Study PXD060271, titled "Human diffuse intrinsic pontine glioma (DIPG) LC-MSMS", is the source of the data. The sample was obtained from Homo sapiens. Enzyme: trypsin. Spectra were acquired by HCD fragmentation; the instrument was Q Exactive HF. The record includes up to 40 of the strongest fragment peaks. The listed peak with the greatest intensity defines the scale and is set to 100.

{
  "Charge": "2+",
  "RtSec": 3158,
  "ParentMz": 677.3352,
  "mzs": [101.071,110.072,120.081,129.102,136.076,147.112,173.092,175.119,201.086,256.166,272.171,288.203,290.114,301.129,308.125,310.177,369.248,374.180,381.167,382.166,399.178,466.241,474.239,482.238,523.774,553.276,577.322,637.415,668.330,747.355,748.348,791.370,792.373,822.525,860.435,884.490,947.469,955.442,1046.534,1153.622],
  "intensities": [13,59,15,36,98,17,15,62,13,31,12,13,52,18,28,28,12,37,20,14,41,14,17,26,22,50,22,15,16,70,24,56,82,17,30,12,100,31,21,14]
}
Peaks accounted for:
110.072 → imm H
120.081 → imm F
136.076 → imm Y
175.119 → y1
290.114 → b3-H2O
308.125 → b3
374.180 → y6^2
466.241 → y4
474.239 → y8^2
482.238 → int SIH(cam)S
523.774 → y9^2
553.276 → y5
668.330 → precursor-H2O^2
747.355 → y6
860.435 → y7
947.469 → y8
1046.534 → y9
Likeliest peptide: GSYVSIH(cam)SSGFR
Estimated probability: 90%
Not ruled out: none
Elemental formula: C59H88N18O19; Explained intensity: 56%; Bond coverage: 7 of 11; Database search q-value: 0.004; Measured neutral mass: 1352.656 Da